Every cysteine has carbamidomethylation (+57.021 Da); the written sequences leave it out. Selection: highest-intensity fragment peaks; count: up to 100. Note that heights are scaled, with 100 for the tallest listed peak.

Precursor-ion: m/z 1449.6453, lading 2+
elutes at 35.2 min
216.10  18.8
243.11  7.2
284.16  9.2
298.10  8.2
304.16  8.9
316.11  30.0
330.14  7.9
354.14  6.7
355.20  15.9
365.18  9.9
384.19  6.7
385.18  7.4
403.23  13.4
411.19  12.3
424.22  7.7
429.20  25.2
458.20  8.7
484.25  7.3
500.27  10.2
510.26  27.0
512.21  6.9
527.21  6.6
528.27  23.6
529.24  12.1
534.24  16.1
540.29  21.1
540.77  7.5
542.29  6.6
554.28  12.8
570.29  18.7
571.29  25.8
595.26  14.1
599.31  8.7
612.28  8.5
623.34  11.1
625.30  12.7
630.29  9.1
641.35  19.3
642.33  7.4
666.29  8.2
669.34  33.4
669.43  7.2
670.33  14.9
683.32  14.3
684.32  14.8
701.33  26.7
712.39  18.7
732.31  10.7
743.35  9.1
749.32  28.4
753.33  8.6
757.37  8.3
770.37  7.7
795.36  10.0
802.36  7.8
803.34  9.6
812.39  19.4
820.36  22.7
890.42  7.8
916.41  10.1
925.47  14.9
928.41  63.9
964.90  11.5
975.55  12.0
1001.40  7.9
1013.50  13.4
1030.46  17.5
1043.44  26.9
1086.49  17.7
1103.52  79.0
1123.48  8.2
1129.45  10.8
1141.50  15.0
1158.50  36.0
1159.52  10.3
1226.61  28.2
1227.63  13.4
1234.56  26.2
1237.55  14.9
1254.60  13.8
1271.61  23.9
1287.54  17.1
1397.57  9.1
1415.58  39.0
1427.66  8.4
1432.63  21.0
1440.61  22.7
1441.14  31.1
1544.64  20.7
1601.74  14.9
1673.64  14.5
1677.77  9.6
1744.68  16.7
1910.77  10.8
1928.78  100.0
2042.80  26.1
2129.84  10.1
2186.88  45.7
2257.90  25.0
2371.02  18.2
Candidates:
1. EGEIVLAGSNPSAEEGAEDDGSDEHVER | fairly confident, 90%
Elemental formula: C116H180N34O53
Calculated monoisotopic mass: 2897.2435 Da
Intensity explained: 45%
Neutral mass: 2897.276 Da
Explained peaks: 304.16 -> y2, 403.23 -> y3, 540.29 -> y4, 669.34 -> y5, 928.41 -> y8, 1043.44 -> y9, 1415.58 -> y13, 1544.64 -> y14, 1673.64 -> y15, 1744.68 -> y16, 1928.78 -> y18, 964.90 -> y18 2+, 2042.80 -> y19, 2129.84 -> y20, 2186.88 -> y21, 2257.90 -> y22, 1129.45 -> y22 2+, 2371.02 -> y23, 316.11 -> b3, 429.20 -> b4, 528.27 -> b5, 641.35 -> b6, 712.39 -> b7, 1397.57 -> y13-H2O, 1910.77 -> y18-H2O, 298.10 -> b3-H2O, 411.19 -> b4-H2O, 510.26 -> b5-H2O, 623.34 -> b6-H2O, 1440.61 -> p-H2O 2+, 1441.14 -> p-NH3 2+, 216.10 -> internal-AGS

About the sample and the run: Protease for the digest: trypsin. The technique used to fragment the peptides was HCD.